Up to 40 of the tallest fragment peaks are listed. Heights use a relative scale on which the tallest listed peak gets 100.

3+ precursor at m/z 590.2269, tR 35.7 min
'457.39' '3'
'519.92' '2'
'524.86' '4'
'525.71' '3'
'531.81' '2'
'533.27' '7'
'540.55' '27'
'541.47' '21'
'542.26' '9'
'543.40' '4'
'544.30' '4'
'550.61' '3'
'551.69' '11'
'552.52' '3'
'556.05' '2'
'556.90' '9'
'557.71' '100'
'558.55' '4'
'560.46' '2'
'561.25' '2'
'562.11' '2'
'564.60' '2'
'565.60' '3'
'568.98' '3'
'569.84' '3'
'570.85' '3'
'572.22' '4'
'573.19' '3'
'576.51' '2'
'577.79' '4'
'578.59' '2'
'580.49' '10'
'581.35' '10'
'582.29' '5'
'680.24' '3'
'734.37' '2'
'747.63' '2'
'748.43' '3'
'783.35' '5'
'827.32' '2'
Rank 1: RETTVAS(+79.97)DS(+79.97)EEEAGK (confidence 30%) / RET(+79.97)TVASDS(+79.97)EEEAGK (confidence 20%) / RET(+79.97)TVAS(+79.97)DSEEEAGK (confidence 15%) / RETT(+79.97)VASDS(+79.97)EEEAGK (confidence 15%) / none of these (confidence 20%)
The site of the modification is ambiguous.
Fragment annotation, taking the likeliest candidate:
- y5, 533.27
- b13^2, 783.35
- b10-H3PO4^2, 569.84
- b13-H3PO4^2, 734.37
- prec-H3PO4^3, 557.71

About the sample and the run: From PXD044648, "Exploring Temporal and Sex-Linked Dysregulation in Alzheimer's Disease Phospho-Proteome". Organism: Mus musculus. Conditions of this sample: material: hippocampus; time: 9 months of age; extract: TiO2-enriched phosphopeptides. The sample was digested using trypsin. Recorded with CID fragmentation (instrument: LTQ Orbitrap Elite). Low-resolution MS/MS; allow 0.5 m/z on fragment masses.